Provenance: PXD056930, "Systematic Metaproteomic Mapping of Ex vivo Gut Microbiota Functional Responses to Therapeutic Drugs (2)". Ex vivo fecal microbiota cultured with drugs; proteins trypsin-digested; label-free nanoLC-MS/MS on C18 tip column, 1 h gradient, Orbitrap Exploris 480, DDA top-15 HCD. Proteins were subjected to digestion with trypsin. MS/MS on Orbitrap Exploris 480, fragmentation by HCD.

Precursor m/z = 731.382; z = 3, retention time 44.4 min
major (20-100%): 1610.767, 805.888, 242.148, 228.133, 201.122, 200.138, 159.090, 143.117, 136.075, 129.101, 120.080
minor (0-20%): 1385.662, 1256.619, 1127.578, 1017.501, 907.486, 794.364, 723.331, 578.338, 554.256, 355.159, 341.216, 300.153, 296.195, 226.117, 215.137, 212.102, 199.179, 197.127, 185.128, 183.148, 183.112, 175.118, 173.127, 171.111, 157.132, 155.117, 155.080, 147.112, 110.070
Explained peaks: 147.112 y1 +K, 578.338 y4 +QFR, 907.486 y7 +TLD, 1127.578 y9 +GY, 1256.619 y10 +E, 1385.662 y11 +E, 1610.767 y14 +PGA, 805.888 y14 2+, 228.133 b2 +NI, 341.216 b3 +I, 129.101 y1-H2O, 200.138 a2, 143.117 internal-GL-CO, 155.080 internal-PG, 157.132 internal-IA-CO, 171.111 internal-GL, 185.128 internal-IA, 197.127 internal-TL-H2O, 215.137 internal-TL, 226.117 internal-PGA, 242.148 internal-IAG, 355.159 internal-PGAE, 120.080 imm. F, 136.075 imm. Y
Call: NIIAGLPGAEEGYTLDQFRK, fairly confident, 90%
Monoisotopic mass: 2191.1273 Da
Explained intensity: 76%
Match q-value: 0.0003
Precursor neutral mass: 2191.124 Da
Order not fixed by the main ion series: N1-I2, A4-L6, P7-A9, G12-Y13, T14-D16, Q17-R19